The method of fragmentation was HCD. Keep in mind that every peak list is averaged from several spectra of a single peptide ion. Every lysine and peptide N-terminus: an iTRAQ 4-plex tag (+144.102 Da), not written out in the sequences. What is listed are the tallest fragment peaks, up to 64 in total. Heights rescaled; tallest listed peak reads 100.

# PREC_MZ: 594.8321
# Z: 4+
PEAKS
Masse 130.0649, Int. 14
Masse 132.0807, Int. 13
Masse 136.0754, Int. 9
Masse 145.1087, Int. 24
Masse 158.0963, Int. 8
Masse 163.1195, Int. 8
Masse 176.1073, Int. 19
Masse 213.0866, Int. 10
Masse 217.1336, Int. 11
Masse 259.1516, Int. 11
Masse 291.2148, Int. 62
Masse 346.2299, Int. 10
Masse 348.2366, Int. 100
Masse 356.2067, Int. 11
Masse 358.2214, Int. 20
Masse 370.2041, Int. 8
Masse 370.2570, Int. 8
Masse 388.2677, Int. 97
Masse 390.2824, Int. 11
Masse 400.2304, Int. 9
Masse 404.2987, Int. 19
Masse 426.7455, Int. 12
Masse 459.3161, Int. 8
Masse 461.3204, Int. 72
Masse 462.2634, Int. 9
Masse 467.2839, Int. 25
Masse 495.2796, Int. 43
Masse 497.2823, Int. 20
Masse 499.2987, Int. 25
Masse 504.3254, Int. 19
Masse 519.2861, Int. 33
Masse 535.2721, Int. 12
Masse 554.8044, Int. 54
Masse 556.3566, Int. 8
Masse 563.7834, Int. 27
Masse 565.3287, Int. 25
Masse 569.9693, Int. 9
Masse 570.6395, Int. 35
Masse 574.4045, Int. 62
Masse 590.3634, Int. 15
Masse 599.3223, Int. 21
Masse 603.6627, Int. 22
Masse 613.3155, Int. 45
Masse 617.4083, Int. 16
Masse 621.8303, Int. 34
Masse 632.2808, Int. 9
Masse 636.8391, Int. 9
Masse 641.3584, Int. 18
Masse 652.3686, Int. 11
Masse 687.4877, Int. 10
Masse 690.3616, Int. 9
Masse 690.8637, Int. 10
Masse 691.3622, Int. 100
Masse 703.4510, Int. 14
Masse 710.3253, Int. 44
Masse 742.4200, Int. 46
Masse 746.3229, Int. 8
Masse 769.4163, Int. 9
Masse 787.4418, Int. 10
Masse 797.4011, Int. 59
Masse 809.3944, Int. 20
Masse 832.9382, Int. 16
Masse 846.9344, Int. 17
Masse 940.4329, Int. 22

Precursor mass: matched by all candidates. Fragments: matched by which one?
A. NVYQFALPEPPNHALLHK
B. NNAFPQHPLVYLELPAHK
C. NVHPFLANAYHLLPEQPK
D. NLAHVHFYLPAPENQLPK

NVHPFLANAYHLLPEQPK (C).

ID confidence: 0.99
Peak labels:
| m/z | ion |
|---|---|
| 291.2148 | y1 +K |
| 388.2677 | y2 +P |
| 742.4200 | y5 +PEQ |
| 259.1516 | b1 +N |
| 358.2214 | b2 +V |
| 495.2796 | b3 +H |
| 370.2041 | b5^2 +PF |
| 426.7455 | b6^2 +L |
| 462.2634 | b7^2 +A |
| 519.2861 | b8^2 +N |
| 554.8044 | b9^2 +A |
| 370.2570 | y2-H2O |
| 499.2987 | y3-NH3 |
| 467.2839 | a3 |
| 136.0754 | Imm-Y |
| 145.1087 | cleaved tag |